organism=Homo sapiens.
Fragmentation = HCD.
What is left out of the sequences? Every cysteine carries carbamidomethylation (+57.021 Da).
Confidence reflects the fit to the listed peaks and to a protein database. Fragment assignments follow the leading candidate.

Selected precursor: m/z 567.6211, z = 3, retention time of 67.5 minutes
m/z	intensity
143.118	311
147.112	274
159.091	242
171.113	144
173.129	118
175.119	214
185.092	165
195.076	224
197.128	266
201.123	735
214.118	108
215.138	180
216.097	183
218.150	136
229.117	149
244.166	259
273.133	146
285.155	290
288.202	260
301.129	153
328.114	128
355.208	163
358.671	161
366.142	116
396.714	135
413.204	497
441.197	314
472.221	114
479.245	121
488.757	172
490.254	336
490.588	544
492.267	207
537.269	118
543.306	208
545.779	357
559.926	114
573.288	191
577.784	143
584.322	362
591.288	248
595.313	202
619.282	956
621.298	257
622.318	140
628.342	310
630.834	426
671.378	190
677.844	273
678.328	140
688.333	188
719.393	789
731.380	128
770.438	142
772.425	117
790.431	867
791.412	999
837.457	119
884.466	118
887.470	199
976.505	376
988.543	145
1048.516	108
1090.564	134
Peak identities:
147.11,y1
159.09,Imm-W
185.09,a2
195.08,b2-H2O
201.12,y2-NH3
218.15,y2
285.16,internal AVN
328.11,b3
355.21,y3
413.20,a4
441.20,b4
488.76,y9^2
492.27,y4
537.27,y10-NH3^2
545.78,y10^2
595.31,y11^2
622.32,y12-NH3^2
630.83,y12^2
719.39,y7
790.43,y8
976.51,y9
Assignment: [Gln->pyro-Glu]-QTDIAVNWAGGLHHAK
Posterior probability: 99%
Lower-ranked matches: none in contention
Chemical formula: C76H113N23O22 | Theoretical neutral mass: 1699.8431 Da | Error: -0.9 ppm | Share of listed intensity explained: 41% | Backbone bonds with an ion: 11 of 15 | Protein's organism: Homo sapiens | Precursor neutral mass: 1699.841 Da | Order not fixed by the main ion series: Q1-D3, G10-L12